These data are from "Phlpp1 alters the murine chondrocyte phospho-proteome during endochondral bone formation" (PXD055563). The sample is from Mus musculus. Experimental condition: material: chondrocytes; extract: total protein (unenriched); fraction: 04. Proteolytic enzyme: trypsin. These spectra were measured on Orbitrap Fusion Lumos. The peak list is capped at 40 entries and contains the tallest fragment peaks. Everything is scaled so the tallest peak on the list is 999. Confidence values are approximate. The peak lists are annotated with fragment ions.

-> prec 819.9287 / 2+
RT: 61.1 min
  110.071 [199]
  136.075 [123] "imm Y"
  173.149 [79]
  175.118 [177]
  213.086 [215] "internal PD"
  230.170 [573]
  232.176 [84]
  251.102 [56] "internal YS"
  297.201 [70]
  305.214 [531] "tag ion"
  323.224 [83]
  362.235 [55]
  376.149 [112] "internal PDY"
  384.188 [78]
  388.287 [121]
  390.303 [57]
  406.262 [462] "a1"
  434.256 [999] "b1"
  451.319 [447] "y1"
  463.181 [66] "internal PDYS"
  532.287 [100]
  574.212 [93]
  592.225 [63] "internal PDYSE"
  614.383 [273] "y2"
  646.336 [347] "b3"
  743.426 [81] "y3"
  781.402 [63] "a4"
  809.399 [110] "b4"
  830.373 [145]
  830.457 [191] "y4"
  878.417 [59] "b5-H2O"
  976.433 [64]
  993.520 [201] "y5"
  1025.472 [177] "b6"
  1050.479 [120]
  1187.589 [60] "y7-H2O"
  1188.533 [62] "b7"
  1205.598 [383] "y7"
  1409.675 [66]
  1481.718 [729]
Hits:
- (+304.21)-EPDYSEYK(+304.21), probability 99%
Molecular formula: C62[13C]14H113N11[15N]4O24; Backbone bonds with an ion: 6 of 7; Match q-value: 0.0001; Precursor neutral mass: 1637.843 Da